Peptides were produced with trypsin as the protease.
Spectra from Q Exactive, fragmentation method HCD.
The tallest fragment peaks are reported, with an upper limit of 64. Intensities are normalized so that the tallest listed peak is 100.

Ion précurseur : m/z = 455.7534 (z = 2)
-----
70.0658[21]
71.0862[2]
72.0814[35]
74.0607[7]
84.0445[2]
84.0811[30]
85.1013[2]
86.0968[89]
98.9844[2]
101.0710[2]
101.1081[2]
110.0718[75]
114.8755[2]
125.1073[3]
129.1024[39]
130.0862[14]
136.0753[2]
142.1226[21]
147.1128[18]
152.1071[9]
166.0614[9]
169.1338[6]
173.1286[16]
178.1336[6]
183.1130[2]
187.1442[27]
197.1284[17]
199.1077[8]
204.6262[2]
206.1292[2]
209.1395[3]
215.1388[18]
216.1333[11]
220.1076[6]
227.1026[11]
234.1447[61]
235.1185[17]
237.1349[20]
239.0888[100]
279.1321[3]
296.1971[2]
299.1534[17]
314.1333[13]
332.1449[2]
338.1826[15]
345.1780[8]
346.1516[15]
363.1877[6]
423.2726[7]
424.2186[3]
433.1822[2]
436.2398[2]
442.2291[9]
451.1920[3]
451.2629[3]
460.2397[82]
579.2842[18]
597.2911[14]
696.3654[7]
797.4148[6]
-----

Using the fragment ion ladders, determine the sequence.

Precursor neutral mass is 909.492 Da (m/z 455.7534, charge state 2+).

y series, C-terminal residue first, counted from water plus a proton (19.018):
y1 147.1128: +128.0950 = K
y2 234.1447: +87.0319 = S
y3 363.1877: +129.0430 = E
y4 460.2397: +97.0520 = P
y6 696.3654: +236.1257 = possibly H + V (order not shown)
y7 797.4148: +101.0494 = T
From the final y ion to the full peptide (MH+): 113.08 = L/I

Start at 1.007 (a proton) and follow the b series from the N-terminus:
b2 215.1388: +214.1315 = possibly L/I + T (order not shown)
b4 451.2629: +236.1241 = possibly H + V (order not shown)

What the steps support is LT<gap 236.1241>PESK; they leave the rest open. L = Leu or Ile.

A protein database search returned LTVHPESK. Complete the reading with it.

- VH: calculated 236.127, observed 236.1241
The peptide's calculated mass is 909.492 Da.

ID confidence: confident
Peak identities: y1+ +K at 147.1128, y2+ +S at 234.1447, y3+ +E at 363.1877, y4+ +P at 460.2397, y5++ +H at 299.1534, y6+ +V at 696.3654, y7+ +T at 797.4148, b2+ +LT at 215.1388, b4+ +VH at 451.2629, y1-H2O+ at 129.1024, y1-NH3+ at 130.0862, y2-H2O+ at 216.1333, y3-H2O+ at 345.1780, y4-H2O+ at 442.2291, y5-H2O+ at 579.2842, b2-H2O+ at 197.1284, b3-H2O+ at 296.1971, a2+ at 187.1442, a4+ at 423.2726, internal PE-CO at 199.1077, internal VH-CO at 209.1395, internal PE at 227.1026, internal HP at 235.1185, internal VH at 237.1349, internal PES at 314.1333, internal TVH at 338.1826, internal HPES at 451.1920, Imm-P at 70.0658, Imm-V at 72.0814, Imm-T at 74.0607, Imm-E-H2O at 84.0445, Imm-K-NH3 at 84.0811, Imm-L/I at 86.0968, Imm-K at 101.1081, Imm-H at 110.0718